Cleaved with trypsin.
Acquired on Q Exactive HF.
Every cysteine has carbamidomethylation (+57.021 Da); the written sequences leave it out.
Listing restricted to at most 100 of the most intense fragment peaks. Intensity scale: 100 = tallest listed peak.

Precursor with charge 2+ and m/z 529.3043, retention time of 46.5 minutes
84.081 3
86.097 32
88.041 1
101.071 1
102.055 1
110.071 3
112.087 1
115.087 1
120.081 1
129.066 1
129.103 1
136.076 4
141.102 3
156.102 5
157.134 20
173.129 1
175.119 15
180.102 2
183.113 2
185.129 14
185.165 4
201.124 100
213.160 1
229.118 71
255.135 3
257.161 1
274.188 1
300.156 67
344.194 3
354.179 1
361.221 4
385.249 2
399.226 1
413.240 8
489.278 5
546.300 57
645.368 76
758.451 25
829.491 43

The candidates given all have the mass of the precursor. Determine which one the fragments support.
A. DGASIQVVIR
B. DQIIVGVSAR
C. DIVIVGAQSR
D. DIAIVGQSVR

Option D. Count the b and y ions that match: 1 for A, 2 for B, 3 for C and 11 for D.

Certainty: very strong
Fragment assignments: a2 (201.124), y6 (645.368), b2 (229.118), b3 (300.156), y5 (546.300), y8 (829.491), immonium L/I (86.097), y7 (758.451), internal-IA-CO (157.134), y1 (175.119), internal-IA (185.129), b4 (413.240), y4 (489.278), internal-IV-CO (185.165), y3 (361.221), y3-NH3 (344.194), immonium R-NH3 (112.087), internal-IV (213.160), y2 (274.188), a1 (88.041), y2-NH3 (257.161), immonium Q (101.071)